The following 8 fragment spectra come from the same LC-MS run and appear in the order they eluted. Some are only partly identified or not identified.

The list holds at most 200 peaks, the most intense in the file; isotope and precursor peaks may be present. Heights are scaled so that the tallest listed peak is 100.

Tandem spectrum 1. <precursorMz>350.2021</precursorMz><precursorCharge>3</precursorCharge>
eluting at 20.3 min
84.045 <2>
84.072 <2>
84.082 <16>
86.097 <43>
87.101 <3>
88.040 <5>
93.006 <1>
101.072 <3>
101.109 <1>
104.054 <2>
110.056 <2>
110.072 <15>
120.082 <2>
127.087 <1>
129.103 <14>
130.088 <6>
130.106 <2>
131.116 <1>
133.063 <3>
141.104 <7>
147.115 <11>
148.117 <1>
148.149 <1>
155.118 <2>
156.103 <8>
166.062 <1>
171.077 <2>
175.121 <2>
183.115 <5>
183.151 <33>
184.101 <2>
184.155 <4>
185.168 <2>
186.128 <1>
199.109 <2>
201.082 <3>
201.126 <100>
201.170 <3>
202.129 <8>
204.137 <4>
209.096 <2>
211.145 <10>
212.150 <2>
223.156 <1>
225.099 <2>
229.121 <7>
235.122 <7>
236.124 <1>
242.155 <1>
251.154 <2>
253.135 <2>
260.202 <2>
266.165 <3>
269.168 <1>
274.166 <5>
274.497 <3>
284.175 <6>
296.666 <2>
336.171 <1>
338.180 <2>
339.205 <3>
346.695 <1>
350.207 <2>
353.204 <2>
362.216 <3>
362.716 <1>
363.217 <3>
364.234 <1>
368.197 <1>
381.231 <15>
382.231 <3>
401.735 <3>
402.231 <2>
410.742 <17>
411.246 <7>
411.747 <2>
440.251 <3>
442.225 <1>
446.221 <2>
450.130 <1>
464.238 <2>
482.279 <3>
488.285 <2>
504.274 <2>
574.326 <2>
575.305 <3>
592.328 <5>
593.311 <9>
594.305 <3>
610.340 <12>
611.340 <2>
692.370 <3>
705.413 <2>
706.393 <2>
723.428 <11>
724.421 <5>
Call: DIPLQTPHK (confident, 99%)
Modified residues: none | Formula: C47H77N13O14 | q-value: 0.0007
Ions assigned:
84.045 → Imm-Q-17
84.082 → Imm-K-17
86.097 → Imm-L/I
87.101 → Imm-L/I+i
88.040 → a1
101.072 → Imm-Q
101.109 → Imm-K
110.072 → Imm-H
129.103 → y1-18
130.088 → y1-17
130.106 → y1-18+i
147.115 → y1
148.117 → y1+i
183.151 → int IP-28
184.155 → int IP-28+i
199.109 → int TP
201.126 → a2
202.129 → a2+i
211.145 → int IP
212.150 → int IP+i
229.121 → b2
235.122 → int PH
236.124 → int PH+i
242.155 → int LQ
266.165 → y2-18
274.166 → y7(3+)
274.497 → y7(3+)+i
284.175 → y2
296.666 → y5-18(2+)
336.171 → int TPH
339.205 → int PLQ
362.216 → y6(2+)
362.716 → y6(2+)+i
363.217 → y3-18
381.231 → y3
382.231 → y3+i
401.735 → y7-18(2+)
402.231 → y7-17(2+)
410.742 → y7(2+)
411.246 → y7(2+)+i
411.747 → y7(2+)+2i
482.279 → y4
592.328 → y5-18
593.311 → y5-17
610.340 → y5
611.340 → y5+i
705.413 → y6-18
706.393 → y6-17
723.428 → y6

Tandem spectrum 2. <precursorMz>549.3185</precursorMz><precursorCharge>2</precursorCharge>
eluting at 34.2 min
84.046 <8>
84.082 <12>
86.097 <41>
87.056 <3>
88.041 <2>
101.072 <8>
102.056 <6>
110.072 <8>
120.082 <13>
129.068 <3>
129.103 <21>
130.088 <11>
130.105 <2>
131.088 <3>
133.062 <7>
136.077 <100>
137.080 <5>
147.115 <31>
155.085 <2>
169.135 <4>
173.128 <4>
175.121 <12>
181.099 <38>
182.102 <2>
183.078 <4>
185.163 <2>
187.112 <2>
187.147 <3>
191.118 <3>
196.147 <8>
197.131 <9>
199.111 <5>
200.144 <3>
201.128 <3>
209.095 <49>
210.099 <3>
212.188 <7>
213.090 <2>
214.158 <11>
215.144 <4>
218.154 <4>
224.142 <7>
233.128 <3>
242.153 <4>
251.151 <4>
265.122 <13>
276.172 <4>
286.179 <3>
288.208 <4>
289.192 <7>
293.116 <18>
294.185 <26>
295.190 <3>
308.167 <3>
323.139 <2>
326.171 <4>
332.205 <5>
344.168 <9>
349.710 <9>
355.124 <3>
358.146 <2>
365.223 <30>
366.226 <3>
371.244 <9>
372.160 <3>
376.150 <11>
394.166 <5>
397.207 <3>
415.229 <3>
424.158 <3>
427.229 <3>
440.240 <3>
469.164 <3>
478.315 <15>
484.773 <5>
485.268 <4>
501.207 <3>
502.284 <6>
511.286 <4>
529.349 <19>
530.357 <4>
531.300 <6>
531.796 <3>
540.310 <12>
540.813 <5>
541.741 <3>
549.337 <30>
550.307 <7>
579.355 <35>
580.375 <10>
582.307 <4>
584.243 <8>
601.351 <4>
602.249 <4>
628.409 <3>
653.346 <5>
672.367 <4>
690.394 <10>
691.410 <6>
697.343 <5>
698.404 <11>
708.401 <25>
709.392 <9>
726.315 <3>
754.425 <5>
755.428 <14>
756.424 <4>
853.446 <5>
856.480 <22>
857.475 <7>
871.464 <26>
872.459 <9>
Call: QLTGPVMPVR (probable, 90%)
Modified residues: none | Formula: C48H84N14O13S | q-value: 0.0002 | Species: Homo sapiens
Ions assigned:
84.046 → Imm-Q-17
86.097 → Imm-L/I
101.072 → a1
175.121 → y1
214.158 → a2
224.142 → b2-18
242.153 → b2
326.171 → b3-17
349.710 → y6(2+)
371.244 → y3
485.268 → y4-17
502.284 → y4
540.310 → parent-18(2+)
540.813 → parent-18(2+)+i
601.351 → y5
698.404 → y6
755.428 → y7
756.424 → y7+i
856.480 → y8

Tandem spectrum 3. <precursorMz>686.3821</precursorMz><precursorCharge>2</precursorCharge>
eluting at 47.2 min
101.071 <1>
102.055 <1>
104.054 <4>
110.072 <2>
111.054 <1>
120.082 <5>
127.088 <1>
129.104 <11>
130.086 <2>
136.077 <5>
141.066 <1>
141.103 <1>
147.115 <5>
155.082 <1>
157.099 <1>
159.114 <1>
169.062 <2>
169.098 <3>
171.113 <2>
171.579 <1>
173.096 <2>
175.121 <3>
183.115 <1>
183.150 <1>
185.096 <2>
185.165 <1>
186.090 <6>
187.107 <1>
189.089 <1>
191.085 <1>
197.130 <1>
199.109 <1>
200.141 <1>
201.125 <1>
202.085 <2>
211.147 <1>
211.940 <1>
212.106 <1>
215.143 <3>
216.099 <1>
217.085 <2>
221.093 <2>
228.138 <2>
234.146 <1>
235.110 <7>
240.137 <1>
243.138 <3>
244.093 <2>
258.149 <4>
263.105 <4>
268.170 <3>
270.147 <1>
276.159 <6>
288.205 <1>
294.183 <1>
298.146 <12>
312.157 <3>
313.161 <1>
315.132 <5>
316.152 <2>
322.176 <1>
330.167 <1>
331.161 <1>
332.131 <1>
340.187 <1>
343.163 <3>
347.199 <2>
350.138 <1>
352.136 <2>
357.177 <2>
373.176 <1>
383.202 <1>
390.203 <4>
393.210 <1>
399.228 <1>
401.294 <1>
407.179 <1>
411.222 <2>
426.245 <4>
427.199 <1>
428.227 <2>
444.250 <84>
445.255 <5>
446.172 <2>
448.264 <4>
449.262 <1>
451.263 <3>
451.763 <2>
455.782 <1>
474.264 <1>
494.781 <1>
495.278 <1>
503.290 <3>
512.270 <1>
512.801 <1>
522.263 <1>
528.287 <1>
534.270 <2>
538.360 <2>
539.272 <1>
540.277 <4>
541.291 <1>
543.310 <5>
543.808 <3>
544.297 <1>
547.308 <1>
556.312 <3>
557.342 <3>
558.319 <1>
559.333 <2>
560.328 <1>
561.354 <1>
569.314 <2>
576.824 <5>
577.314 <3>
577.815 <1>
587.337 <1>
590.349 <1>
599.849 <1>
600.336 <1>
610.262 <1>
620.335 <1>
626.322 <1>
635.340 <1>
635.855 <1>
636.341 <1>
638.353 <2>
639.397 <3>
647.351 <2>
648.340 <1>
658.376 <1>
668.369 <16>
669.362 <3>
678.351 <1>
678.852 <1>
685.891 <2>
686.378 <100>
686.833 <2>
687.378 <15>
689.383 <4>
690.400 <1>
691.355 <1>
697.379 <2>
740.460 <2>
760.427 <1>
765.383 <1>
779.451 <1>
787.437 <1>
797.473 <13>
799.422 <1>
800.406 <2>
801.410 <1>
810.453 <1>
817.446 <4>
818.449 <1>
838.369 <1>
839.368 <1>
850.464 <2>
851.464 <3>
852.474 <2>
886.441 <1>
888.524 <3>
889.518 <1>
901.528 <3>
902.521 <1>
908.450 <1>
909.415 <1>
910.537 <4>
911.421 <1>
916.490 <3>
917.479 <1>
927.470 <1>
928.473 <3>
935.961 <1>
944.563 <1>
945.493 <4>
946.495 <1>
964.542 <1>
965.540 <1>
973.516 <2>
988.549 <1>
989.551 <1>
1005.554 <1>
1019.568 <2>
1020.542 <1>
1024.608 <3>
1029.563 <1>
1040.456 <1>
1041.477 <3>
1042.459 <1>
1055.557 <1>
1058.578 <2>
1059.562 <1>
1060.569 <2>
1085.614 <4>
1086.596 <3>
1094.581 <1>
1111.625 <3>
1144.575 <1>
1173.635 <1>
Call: TPLSYIQGLSHR (possible, 45%)
Ions assigned:
101.071 → Imm-Q
110.072 → Imm-H
136.077 → Imm-Y
171.113 → a2
175.121 → y1
199.109 → b2
294.183 → b3-18
340.187 → y6-18(2+)
399.228 → b4
522.263 → y9-17(2+)
569.314 → y5
635.855 → y11(2+)
686.378 → parent(2+)
697.379 → y6
810.453 → y7
973.516 → y8
1060.569 → b10
1173.635 → y10

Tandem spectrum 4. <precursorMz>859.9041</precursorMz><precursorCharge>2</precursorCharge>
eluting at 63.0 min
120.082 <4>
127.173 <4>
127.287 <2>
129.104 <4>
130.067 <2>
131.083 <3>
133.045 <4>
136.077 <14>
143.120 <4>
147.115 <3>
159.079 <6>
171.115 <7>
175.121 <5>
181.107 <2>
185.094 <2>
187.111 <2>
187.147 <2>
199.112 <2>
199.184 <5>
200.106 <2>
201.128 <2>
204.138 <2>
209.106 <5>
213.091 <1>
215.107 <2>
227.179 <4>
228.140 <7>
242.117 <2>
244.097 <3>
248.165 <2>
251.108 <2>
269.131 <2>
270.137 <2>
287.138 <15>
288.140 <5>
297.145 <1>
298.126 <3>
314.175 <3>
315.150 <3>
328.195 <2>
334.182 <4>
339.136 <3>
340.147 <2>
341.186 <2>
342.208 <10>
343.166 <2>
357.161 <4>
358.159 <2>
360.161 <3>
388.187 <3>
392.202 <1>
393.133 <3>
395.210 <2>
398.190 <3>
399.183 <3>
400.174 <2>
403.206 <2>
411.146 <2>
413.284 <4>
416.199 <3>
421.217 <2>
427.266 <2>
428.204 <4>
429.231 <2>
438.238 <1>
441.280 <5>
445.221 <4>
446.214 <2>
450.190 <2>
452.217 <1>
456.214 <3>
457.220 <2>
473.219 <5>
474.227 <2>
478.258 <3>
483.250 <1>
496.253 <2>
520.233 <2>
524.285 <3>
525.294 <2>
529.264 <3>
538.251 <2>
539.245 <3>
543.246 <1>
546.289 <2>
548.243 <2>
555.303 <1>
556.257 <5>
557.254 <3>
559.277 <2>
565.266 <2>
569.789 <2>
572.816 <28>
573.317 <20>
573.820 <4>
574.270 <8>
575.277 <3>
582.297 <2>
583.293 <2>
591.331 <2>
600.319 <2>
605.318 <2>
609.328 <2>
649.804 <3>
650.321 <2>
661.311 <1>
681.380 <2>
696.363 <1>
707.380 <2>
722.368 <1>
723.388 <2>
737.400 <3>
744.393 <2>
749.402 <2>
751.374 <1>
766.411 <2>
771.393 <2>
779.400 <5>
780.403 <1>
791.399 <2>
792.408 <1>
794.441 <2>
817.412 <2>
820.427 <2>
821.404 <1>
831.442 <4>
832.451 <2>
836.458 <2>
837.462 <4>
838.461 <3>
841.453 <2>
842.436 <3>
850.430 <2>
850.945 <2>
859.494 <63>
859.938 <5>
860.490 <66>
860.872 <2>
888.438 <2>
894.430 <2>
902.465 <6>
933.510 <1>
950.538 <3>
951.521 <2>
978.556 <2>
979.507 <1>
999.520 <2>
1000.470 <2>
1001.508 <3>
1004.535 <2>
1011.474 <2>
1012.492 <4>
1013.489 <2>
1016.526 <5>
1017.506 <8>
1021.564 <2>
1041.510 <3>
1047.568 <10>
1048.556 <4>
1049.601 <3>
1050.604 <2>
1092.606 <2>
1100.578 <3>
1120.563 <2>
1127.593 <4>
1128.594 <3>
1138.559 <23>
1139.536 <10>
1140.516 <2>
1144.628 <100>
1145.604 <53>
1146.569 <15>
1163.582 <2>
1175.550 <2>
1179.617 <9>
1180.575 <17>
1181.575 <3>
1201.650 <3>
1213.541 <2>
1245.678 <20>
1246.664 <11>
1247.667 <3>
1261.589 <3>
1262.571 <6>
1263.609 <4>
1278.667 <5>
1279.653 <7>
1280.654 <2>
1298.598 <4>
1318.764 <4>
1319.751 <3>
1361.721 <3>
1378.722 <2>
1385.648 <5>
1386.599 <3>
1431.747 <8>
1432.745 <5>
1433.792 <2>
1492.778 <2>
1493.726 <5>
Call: AVYSC(cam)PFDGMITETK (probable, 90%)
Modified residues: carbamidomethylation on C5 | Formula: C75H115N17O25S2 | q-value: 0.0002 | Species: Homo sapiens
Ions assigned:
120.082 → Imm-F
129.104 → y1-18
133.045 → Imm-C(cam)
136.077 → Imm-Y
143.120 → a2
147.115 → y1
171.115 → b2
248.165 → y2
334.182 → b3
403.206 → b4-18
421.217 → b4
478.258 → y4
569.789 → y10(2+)
591.331 → y5
649.804 → y11(2+)
779.400 → y7
780.403 → y7+i
894.430 → y8
1041.510 → y9
1120.563 → y10-18
1138.559 → y10
1298.598 → y11
1385.648 → y12

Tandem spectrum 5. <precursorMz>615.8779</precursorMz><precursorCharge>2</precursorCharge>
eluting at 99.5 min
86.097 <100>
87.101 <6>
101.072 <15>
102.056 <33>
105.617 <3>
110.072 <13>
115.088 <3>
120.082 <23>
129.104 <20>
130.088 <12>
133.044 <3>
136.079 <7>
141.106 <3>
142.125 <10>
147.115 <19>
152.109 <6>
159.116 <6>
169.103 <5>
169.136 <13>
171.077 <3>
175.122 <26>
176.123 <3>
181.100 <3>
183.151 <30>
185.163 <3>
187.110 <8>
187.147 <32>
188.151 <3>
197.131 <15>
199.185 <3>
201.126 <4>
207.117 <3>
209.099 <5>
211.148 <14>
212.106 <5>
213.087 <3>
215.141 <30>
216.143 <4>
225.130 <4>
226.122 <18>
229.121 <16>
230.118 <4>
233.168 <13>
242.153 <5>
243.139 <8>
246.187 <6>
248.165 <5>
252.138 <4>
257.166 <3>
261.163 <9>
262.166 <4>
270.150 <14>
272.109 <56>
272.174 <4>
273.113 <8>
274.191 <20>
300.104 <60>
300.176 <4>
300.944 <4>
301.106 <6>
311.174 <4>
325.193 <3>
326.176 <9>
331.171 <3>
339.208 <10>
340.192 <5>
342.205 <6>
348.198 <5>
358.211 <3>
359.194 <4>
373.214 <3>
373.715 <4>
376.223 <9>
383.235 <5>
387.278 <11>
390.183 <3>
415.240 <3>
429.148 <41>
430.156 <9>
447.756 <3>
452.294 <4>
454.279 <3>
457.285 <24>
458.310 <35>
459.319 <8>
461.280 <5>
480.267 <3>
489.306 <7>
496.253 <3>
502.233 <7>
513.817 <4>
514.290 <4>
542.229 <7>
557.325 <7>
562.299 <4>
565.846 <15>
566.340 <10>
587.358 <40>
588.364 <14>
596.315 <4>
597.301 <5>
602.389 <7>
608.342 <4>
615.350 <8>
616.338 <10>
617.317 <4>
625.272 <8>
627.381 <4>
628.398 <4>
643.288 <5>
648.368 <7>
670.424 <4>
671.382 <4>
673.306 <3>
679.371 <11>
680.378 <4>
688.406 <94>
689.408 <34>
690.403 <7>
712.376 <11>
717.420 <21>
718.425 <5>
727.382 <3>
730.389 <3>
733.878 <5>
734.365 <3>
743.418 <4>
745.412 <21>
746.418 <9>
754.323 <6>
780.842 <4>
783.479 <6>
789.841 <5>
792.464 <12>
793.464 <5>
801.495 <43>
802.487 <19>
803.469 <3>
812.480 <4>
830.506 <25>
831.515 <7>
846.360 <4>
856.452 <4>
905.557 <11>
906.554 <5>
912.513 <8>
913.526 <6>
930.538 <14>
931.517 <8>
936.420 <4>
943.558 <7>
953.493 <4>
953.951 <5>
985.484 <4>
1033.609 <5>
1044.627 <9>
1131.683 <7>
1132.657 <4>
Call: VSTLLDLIQTK (confident, 99%)
Modified residues: none | Formula: C55H99N13O18 | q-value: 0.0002
Ions assigned:
86.097 → Imm-L/I
87.101 → Imm-L/I+i
101.072 → Imm-Q
129.104 → y1-18
130.088 → y1-17
147.115 → y1
159.116 → a2
187.110 → b2
248.165 → y2
270.150 → b3-18
358.211 → y3-18
359.194 → y3-17
376.223 → y3
383.235 → b4-18
489.306 → y4
513.817 → y9-18(2+)
557.325 → y10-18(2+)
566.340 → y10(2+)
602.389 → y5
717.420 → y6
718.425 → y6+i
812.480 → y7-18
830.506 → y7
831.515 → y7+i
1044.627 → y9
1131.683 → y10

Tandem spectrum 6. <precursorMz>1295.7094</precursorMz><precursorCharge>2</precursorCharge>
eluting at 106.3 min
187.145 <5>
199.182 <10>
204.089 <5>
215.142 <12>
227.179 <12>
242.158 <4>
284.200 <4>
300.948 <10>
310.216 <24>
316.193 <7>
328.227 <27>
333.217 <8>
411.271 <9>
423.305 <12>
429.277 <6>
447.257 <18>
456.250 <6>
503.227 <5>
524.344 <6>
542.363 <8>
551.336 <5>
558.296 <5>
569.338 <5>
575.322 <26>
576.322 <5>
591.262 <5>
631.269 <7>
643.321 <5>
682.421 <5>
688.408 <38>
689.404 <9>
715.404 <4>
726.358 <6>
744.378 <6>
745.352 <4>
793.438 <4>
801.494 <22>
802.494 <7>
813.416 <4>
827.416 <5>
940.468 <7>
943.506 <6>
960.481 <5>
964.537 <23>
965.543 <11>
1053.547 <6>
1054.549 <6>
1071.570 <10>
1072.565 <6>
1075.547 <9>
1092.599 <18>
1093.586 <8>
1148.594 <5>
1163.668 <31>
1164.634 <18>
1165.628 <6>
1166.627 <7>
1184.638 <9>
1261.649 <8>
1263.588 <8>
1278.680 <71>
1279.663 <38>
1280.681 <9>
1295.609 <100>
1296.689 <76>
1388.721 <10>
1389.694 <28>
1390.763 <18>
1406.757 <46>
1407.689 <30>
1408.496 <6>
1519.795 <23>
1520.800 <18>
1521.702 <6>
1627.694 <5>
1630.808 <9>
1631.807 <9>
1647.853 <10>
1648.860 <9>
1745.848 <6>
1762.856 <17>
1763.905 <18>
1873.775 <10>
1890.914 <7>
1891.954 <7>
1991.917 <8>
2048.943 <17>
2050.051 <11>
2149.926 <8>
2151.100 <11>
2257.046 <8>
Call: IITITGTQDQIQNAQ(deam)YLLQNSVK (possible, 55%); else IITITGTQDQIQN(deam)AQYLLQNSVK (possible, 40%)
Species: Homo sapiens
Ions assigned, assuming the first:
187.145 → int IT-28
199.182 → a2
215.142 → int IT
227.179 → b2
310.216 → b3-18
316.193 → y3-17
328.227 → b3
333.217 → y3
423.305 → b4-18
447.257 → y4
524.344 → b5-18
542.363 → b5
558.296 → y5-17
575.322 → y5
576.322 → y5+i
682.421 → b7-18
688.408 → y6
801.494 → y7
802.494 → y7+i
943.506 → b9
964.537 → y8
965.543 → y8+i
1053.547 → b10-18
1054.549 → b10-18+i
1071.570 → b10
1072.565 → b10+i
1075.547 → y19(2+)
1093.586 → y9
1164.634 → y10
1165.628 → y10+i
1166.627 → b11-18
1184.638 → b11
1261.649 → y11-17
1278.680 → y11
1388.721 → y12-18
1389.694 → y12-17
1406.757 → y12
1519.795 → y13
1520.800 → y13+i
1647.853 → y14
1648.860 → y14+i
1745.848 → y15-17

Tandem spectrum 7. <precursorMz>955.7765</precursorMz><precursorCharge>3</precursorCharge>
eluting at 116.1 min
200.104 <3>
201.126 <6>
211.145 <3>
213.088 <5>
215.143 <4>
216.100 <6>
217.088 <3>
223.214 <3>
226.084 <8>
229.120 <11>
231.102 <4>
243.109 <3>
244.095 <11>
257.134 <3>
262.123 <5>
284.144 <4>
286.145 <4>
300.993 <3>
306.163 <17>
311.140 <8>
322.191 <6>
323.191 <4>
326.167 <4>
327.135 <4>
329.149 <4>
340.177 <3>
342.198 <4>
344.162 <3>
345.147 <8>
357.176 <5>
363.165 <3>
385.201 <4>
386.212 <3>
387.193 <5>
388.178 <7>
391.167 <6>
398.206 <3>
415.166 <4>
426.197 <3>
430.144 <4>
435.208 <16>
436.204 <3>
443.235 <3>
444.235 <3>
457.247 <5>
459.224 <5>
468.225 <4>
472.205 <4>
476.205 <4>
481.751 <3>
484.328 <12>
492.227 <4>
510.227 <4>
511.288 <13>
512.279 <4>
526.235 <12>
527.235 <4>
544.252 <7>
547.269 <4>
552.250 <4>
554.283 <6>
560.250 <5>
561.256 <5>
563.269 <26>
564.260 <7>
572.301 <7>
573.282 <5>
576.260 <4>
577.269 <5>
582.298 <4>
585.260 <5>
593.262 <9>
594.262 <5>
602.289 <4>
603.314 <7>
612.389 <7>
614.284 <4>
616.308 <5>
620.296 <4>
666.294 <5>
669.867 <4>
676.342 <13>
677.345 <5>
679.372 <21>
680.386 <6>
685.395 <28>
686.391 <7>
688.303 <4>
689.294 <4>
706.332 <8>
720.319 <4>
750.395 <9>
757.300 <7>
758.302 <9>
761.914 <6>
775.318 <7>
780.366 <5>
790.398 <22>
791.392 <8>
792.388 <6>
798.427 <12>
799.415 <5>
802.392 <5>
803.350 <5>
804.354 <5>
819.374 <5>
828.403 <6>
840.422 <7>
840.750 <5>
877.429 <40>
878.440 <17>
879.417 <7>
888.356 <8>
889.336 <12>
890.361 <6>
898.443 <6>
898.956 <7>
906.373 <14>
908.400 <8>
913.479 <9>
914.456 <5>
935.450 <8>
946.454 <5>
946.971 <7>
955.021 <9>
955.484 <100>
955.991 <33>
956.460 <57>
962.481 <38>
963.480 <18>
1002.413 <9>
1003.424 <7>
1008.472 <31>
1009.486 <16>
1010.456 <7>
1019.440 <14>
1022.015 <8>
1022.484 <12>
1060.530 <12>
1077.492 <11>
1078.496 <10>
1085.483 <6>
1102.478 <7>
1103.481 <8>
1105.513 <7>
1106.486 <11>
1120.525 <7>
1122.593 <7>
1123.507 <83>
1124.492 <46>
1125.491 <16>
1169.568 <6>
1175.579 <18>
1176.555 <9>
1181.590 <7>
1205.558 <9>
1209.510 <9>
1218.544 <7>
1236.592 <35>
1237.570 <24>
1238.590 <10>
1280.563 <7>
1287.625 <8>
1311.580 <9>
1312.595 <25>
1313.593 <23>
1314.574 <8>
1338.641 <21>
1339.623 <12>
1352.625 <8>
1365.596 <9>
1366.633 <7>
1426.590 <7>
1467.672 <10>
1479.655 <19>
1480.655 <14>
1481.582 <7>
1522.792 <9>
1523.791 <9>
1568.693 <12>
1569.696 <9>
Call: EAQNTC(cam)AM(ox)LTTFNEIDMSNIQEMR isolated at M+2 (probable, 90%)
Modified residues: carbamidomethylation on C6 and oxidation on M8 | Formula: C115H187N33O44S4 | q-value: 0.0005 | Species: Homo sapiens
Ions assigned:
306.163 → y2
311.140 → b3-18
329.149 → b3
344.162 → int QNT
387.193 → y6-17(2+)
391.167 → int FNE
435.208 → y3
526.235 → b5-18
527.235 → b5-18+i
544.252 → b5
563.269 → y4
676.342 → y5
677.345 → y5+i
757.300 → b7-18
758.302 → b7-18+i
775.318 → b7
790.398 → y6
877.429 → y7
878.440 → y7+i
962.481 → y16-18(2+)
1008.472 → y8
1106.486 → y9-17
1123.507 → y9
1236.592 → y10
1479.655 → y12
1480.655 → y12+i

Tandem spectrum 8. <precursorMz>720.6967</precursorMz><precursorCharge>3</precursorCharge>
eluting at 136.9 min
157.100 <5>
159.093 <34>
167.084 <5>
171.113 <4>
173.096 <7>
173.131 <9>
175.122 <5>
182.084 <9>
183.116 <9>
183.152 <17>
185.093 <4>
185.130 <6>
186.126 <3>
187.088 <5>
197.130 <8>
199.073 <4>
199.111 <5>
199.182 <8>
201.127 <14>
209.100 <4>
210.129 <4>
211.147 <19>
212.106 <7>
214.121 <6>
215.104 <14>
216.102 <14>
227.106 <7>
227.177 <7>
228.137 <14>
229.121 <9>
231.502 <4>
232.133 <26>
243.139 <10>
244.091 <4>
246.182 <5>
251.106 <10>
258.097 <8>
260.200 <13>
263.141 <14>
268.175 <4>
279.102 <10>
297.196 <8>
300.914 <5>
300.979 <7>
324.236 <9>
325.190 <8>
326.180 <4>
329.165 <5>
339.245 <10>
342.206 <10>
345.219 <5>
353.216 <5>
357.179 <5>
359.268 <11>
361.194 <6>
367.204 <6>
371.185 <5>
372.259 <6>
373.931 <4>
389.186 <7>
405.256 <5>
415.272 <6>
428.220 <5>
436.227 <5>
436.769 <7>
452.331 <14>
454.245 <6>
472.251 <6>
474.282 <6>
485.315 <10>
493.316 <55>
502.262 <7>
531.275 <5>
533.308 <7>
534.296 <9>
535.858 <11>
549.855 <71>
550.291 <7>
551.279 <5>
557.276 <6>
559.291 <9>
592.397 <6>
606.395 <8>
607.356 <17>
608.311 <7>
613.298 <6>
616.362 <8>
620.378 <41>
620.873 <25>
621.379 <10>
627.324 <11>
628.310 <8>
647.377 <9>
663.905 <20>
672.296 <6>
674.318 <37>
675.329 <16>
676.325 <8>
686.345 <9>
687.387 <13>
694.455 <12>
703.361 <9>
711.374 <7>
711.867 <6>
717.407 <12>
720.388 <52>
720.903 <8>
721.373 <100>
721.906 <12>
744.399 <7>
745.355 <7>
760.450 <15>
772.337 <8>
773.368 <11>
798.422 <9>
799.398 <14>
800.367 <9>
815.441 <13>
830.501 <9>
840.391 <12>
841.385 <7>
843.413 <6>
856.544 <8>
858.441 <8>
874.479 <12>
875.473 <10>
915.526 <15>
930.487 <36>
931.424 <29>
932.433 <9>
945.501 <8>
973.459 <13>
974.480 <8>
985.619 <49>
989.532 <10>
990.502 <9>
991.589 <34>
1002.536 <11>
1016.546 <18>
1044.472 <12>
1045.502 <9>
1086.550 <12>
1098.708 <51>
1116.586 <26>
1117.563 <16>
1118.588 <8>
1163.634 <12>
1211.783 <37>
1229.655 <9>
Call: PSGFLGDPC(cam)LWDQAEQVLK (confident, 99%)
Modified residues: carbamidomethylation on C9 | Formula: C97H146N24O30S | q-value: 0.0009 | Species: Homo sapiens
Ions assigned:
157.100 → a2
159.093 → Imm-W
167.084 → b2-18
185.093 → b2
214.121 → a3
260.200 → y2
359.268 → y3
389.186 → b4
502.262 → b5
559.291 → b6
616.362 → y5
674.318 → b7
686.345 → y11-18(2+)
798.422 → y7-17
930.487 → y8
1044.472 → b10
1116.586 → y9
1229.655 → y10

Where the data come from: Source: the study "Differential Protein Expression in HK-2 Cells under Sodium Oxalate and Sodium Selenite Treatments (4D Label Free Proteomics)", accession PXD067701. Source species: Homo sapiens. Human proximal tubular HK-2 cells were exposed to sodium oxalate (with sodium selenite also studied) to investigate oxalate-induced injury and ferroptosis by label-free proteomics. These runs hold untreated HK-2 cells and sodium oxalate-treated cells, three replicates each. Sample details: strain: HK-2; material: cells. Digestion was done with trypsin. Acquired on Q Exactive with HCD.